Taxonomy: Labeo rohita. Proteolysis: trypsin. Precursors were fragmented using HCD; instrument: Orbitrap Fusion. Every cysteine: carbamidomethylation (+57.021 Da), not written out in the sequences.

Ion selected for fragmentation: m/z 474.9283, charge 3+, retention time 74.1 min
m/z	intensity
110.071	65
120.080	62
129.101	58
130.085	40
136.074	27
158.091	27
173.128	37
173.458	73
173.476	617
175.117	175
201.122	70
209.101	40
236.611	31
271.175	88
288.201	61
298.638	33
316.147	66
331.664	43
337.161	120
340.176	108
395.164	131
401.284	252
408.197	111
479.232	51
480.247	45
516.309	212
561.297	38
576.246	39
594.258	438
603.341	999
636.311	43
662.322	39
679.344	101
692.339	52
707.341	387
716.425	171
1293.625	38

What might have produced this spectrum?
AQHAADIISDLLR
Estimated probability: 99%

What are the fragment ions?
110.071 [H immonium] | 158.091 [y1-NH3] | 173.128 [int. IS-CO] | 175.117 [y1] | 201.122 [int. IS] | 209.101 [int. HA] | 271.175 [y2-NH3] | 288.201 [y2] | 316.147 [int. ISD] | 337.161 [b3] | 395.164 [int. HAAD] | 401.284 [y3] | 408.197 [b4] | 479.232 [b5] | 516.309 [y4] | 576.246 [b6-H2O] | 594.258 [b6] | 603.341 [y5] | 679.344 [a7] | 707.341 [b7] | 716.425 [y6]

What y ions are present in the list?
y1, y2, y3, y4, y5 and y6.

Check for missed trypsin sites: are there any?
None were missed.

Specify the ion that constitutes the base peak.
m/z 603.341 is labelled y5, which refers to the last 5 residues (SDLLR), charge 1+.